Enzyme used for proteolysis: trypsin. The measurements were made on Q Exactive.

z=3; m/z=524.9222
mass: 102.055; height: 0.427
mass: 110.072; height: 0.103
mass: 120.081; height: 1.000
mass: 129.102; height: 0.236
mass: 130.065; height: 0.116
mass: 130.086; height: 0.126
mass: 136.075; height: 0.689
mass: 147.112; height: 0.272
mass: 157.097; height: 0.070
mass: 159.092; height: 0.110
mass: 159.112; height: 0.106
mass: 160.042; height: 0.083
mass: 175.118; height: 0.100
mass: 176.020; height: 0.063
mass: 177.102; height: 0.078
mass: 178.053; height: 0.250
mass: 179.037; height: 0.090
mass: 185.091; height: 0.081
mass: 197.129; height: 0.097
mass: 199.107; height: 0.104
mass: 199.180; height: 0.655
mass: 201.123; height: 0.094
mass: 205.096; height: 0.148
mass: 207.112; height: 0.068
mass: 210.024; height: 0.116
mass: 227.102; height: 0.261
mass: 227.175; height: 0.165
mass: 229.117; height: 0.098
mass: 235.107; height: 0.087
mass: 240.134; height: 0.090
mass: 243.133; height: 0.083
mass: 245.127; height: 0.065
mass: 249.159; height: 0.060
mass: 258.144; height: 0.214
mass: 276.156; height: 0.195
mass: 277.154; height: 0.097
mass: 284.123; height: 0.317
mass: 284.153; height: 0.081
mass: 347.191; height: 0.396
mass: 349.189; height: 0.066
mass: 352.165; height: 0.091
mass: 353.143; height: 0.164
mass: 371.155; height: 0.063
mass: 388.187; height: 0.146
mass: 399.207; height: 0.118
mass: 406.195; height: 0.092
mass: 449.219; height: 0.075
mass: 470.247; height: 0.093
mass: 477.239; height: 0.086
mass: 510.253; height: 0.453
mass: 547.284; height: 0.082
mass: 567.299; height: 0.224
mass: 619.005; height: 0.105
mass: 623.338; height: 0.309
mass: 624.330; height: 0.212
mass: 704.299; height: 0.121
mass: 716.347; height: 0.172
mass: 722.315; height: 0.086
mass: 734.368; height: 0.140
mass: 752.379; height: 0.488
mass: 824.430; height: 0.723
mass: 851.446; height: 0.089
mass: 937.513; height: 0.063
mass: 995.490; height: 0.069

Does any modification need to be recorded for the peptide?
No, there is none to report.

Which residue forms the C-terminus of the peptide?
Lysine, K.

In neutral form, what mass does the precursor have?
Evaluating 3 × (m/z − 1.00728) gives 1571.745 Da.

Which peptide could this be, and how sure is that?
FGFPEGSVELYAEK
ID confidence: very high, 99%

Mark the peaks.
102.06 (imm(E)); 120.08 (imm(F)); 129.10 (y1-H2O); 130.09 (y1-NH3); 136.08 (imm(Y)); 147.11 (y1); 177.10 (a2); 199.11 (int PE-CO); 201.12 (int VE-CO); 205.10 (b2); 207.11 (int YA-CO); 227.10 (int PE); 229.12 (int VE); 235.11 (int YA); 243.13 (int EL); 245.13 (int FP); 249.16 (int LY-CO); 258.14 (y2-H2O); 276.16 (y2); 277.15 (int LY); 284.12 (int PEG); 347.19 (y3); 352.17 (b3); 371.16 (int PEGS); 388.19 (int ELY-H2O); 406.20 (int ELY); 449.22 (b4); 510.25 (y4); 623.34 (y5); 704.30 (b7-H2O); 722.32 (b7); 734.37 (y6-H2O); 752.38 (y6); 851.45 (y7); 995.49 (y9)

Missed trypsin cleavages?
No missed sites.

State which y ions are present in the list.
y1, y2, y3, y4, y5, y6, y7 and y9.